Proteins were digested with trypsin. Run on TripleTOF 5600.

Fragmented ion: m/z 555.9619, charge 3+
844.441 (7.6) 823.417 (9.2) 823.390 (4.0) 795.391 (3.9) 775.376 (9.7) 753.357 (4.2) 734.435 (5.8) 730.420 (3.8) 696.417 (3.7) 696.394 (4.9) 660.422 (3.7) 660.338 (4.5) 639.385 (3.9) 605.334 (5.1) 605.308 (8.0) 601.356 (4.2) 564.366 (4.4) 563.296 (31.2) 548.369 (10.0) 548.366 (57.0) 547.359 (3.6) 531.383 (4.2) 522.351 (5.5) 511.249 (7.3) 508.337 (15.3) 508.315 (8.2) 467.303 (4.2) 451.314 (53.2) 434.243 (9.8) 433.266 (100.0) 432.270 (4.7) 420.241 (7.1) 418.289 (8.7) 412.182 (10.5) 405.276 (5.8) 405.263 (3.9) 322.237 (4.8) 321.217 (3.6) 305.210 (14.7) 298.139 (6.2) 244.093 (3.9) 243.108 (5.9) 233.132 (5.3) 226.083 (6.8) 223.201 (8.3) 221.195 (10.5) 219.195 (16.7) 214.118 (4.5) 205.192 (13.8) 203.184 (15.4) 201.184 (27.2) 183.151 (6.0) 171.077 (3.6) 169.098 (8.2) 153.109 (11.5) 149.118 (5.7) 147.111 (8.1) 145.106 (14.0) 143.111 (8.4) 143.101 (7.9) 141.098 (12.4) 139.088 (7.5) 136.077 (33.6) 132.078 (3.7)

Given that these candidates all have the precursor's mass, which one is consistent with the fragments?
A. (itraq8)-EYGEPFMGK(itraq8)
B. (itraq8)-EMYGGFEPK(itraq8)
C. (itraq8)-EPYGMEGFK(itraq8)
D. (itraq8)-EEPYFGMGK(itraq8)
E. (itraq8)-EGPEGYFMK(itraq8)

(itraq8)-EEPYFGMGK(itraq8), listed as D.

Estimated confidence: 99%
What each peak is: 136.077 [imm(Y)]; 305.210 [tag ion]; 451.314 [y1]; 508.337 [y2]; 563.296 [b2]; 639.385 [y3]; 660.338 [b3]; 696.394 [y4]; 823.417 [b4]